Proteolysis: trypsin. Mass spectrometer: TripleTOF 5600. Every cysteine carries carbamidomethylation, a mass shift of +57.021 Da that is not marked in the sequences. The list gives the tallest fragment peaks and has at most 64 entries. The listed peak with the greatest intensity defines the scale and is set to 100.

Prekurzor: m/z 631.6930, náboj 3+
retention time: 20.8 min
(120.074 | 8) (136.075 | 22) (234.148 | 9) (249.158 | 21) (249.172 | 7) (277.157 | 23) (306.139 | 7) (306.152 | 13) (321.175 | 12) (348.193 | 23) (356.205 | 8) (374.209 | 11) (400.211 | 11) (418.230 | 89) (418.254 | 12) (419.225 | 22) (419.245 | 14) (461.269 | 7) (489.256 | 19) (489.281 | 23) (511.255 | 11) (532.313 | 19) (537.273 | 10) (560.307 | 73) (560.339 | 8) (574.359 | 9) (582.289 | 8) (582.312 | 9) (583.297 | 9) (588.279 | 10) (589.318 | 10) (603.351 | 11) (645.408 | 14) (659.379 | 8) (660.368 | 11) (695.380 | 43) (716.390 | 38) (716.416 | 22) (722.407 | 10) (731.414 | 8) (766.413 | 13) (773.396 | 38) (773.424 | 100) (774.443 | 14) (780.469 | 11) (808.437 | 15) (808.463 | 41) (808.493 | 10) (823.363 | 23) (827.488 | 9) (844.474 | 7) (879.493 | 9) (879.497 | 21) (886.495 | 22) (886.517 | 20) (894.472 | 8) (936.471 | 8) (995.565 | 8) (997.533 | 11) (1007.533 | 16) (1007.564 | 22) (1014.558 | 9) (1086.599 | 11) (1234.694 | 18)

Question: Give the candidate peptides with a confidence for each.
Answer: YLAAYLLAQLGGVAAPSSK
Match confidence: 99%

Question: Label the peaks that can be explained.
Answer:
- y2, 234.148
- y3, 321.175
- y4, 418.230
- y6, 560.307
- y7, 659.379
- y8, 716.390
- y9, 773.424
- y10, 886.495
- y11, 1014.558
- b2, 277.157
- b3, 348.193
- b4, 419.225
- b5, 582.289
- b6, 695.380
- b7, 808.463
- b8, 879.497
- b9, 1007.564
- b12, 1234.694
- y4-18, 400.211
- y11-17, 997.533
- a2, 249.158
- a7, 780.469
- imm. Y, 136.075

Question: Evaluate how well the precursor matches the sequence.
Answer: We calculate m/z 631.6875, so the error is +8.7 ppm.

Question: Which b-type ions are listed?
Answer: b2, b3, b4, b5, b6, b7, b8, b9 and b12.

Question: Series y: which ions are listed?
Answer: y2, y3, y4, y6, y7, y8, y9, y10 and y11.